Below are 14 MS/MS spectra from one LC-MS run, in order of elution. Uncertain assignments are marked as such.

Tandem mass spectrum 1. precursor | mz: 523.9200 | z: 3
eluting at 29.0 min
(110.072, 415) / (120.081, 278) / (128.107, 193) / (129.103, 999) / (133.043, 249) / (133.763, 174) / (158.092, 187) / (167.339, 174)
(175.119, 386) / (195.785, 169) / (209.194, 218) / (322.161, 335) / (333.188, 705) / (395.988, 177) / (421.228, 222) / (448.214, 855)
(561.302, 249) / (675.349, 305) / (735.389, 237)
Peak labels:
175.119 y1
333.188 y3
448.214 y4
561.302 y5
675.349 y6
322.161 b2
421.228 b3
735.389 b7
158.092 y1-NH3
110.072 immonium H
133.043 immonium C(cam)
Proposed peptides:
- (+27.99)-HRVIGSGC(+57.02)NLDSAR 90%
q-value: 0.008 | Protein's organism: Homo sapiens

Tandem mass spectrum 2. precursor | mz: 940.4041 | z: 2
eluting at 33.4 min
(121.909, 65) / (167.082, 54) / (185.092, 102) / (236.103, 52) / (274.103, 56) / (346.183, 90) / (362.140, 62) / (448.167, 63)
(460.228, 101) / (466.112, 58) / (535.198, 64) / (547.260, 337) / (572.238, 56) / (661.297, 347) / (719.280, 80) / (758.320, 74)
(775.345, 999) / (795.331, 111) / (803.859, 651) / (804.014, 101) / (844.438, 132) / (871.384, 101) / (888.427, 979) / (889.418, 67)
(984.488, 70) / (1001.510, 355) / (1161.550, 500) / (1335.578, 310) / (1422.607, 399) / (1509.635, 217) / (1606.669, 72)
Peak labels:
346.183 y3
460.228 y4
547.260 y5
661.297 y6
775.345 y7
888.427 y8
1001.510 y9
1161.550 y10
1335.578 y11
1422.607 y12
1509.635 y13
803.859 y14++
274.103 b3
719.280 b7
758.320 y7-NH3
871.384 y8-NH3
984.488 y9-NH3
795.331 y14-NH3++
167.082 int(PS-H2O)
185.092 int(PS)
448.167 int(C(+71.04)C(+57.02)I)
535.198 int(SC(+71.04)C(+57.02)I)
Proposed peptides:
- GDTPSSC(+71.04)C(+57.02)IINNSNGNR 90%
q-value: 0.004 | Protein's organism: Homo sapiens

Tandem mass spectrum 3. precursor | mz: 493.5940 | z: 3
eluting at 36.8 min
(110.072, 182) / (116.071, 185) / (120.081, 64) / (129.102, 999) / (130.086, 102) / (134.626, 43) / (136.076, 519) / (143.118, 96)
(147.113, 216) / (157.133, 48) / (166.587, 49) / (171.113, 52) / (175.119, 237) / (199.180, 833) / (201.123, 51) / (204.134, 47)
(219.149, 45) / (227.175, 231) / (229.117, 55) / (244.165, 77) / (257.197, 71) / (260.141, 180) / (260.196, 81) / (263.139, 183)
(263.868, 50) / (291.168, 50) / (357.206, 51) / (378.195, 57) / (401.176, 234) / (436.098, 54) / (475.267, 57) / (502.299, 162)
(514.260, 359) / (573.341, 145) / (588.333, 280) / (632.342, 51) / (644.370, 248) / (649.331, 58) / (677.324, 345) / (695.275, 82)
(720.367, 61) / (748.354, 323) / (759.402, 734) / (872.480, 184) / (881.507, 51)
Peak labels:
116.071 y1
244.165 y2
632.342 y5
401.176 b3
514.260 b4
677.324 b5
748.354 b6
357.206 y6-H2O++
649.331 a5
720.367 a6
136.076 immonium Y
Proposed peptides:
- (+42.01)-RSDLYAVEMKKP 80%

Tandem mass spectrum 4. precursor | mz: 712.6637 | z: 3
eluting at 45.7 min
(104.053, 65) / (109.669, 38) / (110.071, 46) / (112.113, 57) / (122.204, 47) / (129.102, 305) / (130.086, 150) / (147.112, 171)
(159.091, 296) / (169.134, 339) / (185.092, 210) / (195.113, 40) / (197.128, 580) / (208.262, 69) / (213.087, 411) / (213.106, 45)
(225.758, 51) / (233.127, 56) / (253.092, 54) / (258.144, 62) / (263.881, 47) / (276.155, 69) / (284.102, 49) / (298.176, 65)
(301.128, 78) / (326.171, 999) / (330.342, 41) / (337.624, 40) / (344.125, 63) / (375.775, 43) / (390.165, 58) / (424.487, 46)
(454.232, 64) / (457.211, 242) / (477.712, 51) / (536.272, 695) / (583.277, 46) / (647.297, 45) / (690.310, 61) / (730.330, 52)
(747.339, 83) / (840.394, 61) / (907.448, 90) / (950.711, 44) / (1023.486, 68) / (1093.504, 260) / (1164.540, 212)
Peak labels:
147.112 y1
276.155 y2
536.272 y4
907.448 y7
454.232 y7++
1093.504 y9
1164.540 y10
747.339 y13++
840.394 y14++
197.128 b2
326.171 b3
457.211 b4
129.102 y1-H2O
130.086 y1-NH3
258.144 y2-H2O
647.297 y5-NH3
112.113 a1
169.134 a2
298.176 a3
301.128 int(WN)
390.165 int(PYE)
104.053 immonium M
159.091 immonium W
Proposed peptides:
- (+26.02)-LGEMWNNTAADDKQPYEK 90%
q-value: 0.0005 | Protein's organism: Homo sapiens

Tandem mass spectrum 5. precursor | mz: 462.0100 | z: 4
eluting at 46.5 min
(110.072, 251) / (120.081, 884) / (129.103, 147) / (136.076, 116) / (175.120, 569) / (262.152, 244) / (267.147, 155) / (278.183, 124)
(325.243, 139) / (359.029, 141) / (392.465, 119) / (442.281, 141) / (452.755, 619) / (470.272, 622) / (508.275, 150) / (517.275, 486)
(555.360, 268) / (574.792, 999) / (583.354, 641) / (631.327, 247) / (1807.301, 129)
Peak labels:
175.120 y1
452.755 y7++
517.275 y8++
574.792 y9++
631.327 y10++
470.272 b4
583.354 b5
508.275 y8-H2O++
442.281 a4
555.360 a5
120.081 immonium F
Proposed peptides:
- LREALLDESRPLFER isolated at M+1 90%
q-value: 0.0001 | Protein's organism: Homo sapiens

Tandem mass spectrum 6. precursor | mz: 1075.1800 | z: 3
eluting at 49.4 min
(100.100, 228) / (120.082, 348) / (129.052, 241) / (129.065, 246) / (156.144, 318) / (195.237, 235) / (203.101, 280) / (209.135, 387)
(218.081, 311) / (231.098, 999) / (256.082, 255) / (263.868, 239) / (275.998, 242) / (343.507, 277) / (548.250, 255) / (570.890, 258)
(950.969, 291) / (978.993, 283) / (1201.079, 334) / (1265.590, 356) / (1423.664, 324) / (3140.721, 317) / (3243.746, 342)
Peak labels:
950.969 y17++
1201.079 y21++
1265.590 y22++
1423.664 y25++
231.098 b2
203.101 a2
120.082 immonium F
Proposed peptides:
- TEFSTQEEEQ(+0.98)LRAQGSTDYFLSSGDKIR 45%
- TEFSTQEEEQLRAQ(+0.98)GSTDYFLSSGDKIR 5%

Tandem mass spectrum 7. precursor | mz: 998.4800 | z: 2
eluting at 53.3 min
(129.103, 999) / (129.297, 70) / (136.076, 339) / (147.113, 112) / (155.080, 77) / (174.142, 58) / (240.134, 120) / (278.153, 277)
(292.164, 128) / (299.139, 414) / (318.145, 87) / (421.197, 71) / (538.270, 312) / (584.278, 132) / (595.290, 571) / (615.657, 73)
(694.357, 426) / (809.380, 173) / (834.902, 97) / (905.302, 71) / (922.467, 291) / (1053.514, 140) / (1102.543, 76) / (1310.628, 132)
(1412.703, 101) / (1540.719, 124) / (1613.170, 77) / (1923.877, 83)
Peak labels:
147.113 y1
278.153 y2
538.270 y4
595.290 y5
694.357 y6
809.380 y7
922.467 y8
1053.514 y9
1310.628 y12
1540.719 y14
584.278 b4
129.103 y1-H2O
299.139 a2
155.080 int(GP)
292.164 int(YK)
318.145 int(GPY)
136.076 immonium Y
Proposed peptides:
- YYKETSGLMLDVGPYMK isolated at M+1 99%
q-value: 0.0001 | Protein's organism: Homo sapiens

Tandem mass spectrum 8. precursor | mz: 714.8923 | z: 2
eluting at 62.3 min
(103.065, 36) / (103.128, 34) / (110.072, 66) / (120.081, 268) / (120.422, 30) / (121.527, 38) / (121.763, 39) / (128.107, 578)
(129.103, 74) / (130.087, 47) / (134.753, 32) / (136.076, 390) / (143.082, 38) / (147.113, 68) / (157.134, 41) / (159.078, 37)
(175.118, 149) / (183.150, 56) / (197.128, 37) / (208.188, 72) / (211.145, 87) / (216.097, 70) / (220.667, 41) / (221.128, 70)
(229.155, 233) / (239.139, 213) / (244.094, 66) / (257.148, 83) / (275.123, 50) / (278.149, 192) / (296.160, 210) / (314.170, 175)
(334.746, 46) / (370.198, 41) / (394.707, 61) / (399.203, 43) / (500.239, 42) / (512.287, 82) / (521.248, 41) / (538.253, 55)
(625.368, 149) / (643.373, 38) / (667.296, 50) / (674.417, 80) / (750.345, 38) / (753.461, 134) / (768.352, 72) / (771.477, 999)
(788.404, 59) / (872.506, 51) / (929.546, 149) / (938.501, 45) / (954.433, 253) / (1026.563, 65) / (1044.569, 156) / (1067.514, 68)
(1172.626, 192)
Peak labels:
147.113 y1
674.417 y6
771.477 y7
929.546 y9
1044.569 y10
1172.626 y12
257.148 b2
314.170 b3
500.239 b5
129.103 y1-H2O
130.087 y1-NH3
1026.563 y10-H2O
239.139 b2-H2O
296.160 b3-H2O
128.107 a1
229.155 a2
159.078 int(TG)
244.094 int(GAD)
399.203 int(PPGF)
512.287 int(PPGFL)
625.368 int(PPGFLL)
120.081 immonium F
Proposed peptides:
- (+42.01)-LTGADGTPPGFLLK 85%
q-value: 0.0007 | Protein's organism: Homo sapiens

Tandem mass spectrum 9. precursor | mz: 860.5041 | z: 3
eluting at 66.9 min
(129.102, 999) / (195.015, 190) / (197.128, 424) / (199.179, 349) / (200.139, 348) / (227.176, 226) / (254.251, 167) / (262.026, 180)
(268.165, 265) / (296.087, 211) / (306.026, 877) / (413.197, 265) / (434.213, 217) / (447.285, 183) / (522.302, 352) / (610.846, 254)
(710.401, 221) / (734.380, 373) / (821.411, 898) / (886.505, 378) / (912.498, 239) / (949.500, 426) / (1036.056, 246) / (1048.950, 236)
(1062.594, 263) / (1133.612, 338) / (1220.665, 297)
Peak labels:
522.302 y4
734.380 y6
821.411 y7
949.500 y8
1062.594 y9
1133.612 y10
886.505 y16++
1036.056 y19++
197.128 b2
268.165 b3
1220.665 b12
610.846 b12++
199.179 int(II-CO)
200.139 int(AK)
227.176 int(II)
Proposed peptides:
- (+26.02)-VAAKLEVAPISDIIAIKSPDTFVR 35%

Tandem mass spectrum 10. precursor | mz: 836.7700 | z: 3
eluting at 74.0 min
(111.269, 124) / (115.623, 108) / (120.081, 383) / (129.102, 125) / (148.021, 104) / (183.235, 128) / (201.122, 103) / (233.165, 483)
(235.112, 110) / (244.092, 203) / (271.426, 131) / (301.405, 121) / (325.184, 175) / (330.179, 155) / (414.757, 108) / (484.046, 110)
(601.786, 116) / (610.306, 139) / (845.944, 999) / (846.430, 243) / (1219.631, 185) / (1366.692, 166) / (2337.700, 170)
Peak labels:
1219.631 y10
610.306 y10++
1366.692 y11
845.944 y14++
330.179 b3-H2O
233.165 a2
201.122 int(SI)
244.092 int(DQ)
120.081 immonium F
Proposed peptides:
- LFSIDQIPQVFHEQGILFGYR isolated at M+1 35%
- LFSIDQ(+0.98)IPQVFHEQGILFGYR 15%
- LFSIDQIPQ(+0.98)VFHEQGILFGYR 5%

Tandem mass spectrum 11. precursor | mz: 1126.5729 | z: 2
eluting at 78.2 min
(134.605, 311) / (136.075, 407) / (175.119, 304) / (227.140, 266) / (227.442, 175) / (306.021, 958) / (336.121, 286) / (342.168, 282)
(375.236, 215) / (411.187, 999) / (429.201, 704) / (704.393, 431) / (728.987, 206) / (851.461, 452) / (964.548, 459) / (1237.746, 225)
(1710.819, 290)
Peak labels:
175.119 y1
375.236 y3
704.393 y6
851.461 y7
964.548 y8
227.140 b2
342.168 b3
429.201 b4
411.187 b4-H2O
Proposed peptides:
- (+42.01)-IADSIGC(+57.02)STNNILFLTDVTR 40%

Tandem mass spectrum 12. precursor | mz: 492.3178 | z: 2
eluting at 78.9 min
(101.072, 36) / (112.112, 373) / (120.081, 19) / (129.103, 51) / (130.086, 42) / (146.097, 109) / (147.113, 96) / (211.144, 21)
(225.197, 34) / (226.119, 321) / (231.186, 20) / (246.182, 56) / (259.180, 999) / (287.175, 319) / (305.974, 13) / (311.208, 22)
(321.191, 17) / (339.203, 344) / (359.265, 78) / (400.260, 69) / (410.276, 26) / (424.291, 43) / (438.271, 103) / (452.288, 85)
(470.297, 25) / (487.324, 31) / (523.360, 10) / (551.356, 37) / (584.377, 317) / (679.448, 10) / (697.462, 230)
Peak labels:
147.113 y1
246.182 y2
359.265 y3
487.324 y4
584.377 y5
697.462 y6
287.175 b2
400.260 b3
129.103 y1-H2O
130.086 y1-NH3
470.297 y4-NH3
146.097 a1
259.180 a2
211.144 int(IP)
226.119 int(PQ)
339.203 int(IPQ)
438.271 int(PQIV)
452.288 int(IIPQ)
101.072 immonium Q
120.081 immonium F
Proposed peptides:
- (+26.02)-FIIPQIVK 85%
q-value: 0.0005 | Protein's organism: Homo sapiens

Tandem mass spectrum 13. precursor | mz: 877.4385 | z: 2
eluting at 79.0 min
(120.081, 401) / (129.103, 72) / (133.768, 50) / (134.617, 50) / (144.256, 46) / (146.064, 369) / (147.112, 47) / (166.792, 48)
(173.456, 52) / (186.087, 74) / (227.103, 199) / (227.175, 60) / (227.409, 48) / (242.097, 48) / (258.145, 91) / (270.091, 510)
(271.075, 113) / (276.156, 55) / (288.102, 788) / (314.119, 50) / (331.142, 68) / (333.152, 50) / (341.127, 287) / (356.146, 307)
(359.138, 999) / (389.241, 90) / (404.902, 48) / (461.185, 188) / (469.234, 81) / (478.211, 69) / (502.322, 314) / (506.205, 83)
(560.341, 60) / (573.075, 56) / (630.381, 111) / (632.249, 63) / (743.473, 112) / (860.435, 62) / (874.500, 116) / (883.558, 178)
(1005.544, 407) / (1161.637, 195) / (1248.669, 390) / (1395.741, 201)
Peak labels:
147.112 y1
276.156 y2
389.241 y3
502.322 y4
630.381 y5
743.473 y6
874.500 y7
1005.544 y8
1161.637 y10
1248.669 y11
1395.741 y12
288.102 b2
359.138 b3
506.205 b4
129.103 y1-H2O
258.145 y2-H2O
270.091 b2-H2O
271.075 b2-NH3
341.127 b3-H2O
632.249 b6-H2O
146.064 a1
331.142 a3
478.211 a4
186.087 int(NA)
227.175 int(LL)
120.081 immonium F
Proposed peptides:
- (+26.02)-M(+15.99)NAFSGVMMLQLLEK 80%

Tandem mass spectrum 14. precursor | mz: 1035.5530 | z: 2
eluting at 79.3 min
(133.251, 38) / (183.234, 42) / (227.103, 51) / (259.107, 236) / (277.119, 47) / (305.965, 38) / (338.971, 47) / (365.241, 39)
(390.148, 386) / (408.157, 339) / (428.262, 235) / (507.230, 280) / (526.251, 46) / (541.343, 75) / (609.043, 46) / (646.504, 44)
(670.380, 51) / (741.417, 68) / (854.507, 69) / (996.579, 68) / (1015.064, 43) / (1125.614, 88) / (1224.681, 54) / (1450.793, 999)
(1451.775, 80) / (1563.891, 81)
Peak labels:
428.262 y4
541.343 y5
670.380 y6
741.417 y7
854.507 y8
996.579 y10
1125.614 y11
1224.681 y12
1450.793 y14
1563.891 y15
277.119 b2
408.157 b3
507.230 b4
259.107 b2-H2O
390.148 b3-H2O
227.103 int(PE)
526.251 int(PEVEA)
Proposed peptides:
- (+42.01)-FSMVLPEVEAALAEIPGVR 85%
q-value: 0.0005 | Protein's organism: Homo sapiens

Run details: Source organism: Homo sapiens. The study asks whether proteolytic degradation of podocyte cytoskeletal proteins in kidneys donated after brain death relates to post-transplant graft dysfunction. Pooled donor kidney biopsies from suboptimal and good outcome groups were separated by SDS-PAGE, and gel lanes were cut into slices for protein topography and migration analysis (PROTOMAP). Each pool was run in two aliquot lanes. Conditions of this sample: run type: fraction series; material: kidney cortex biopsy, pooled; fraction: gel slice 17. Proteolysis was carried out with trypsin. Run on Q Exactive HF.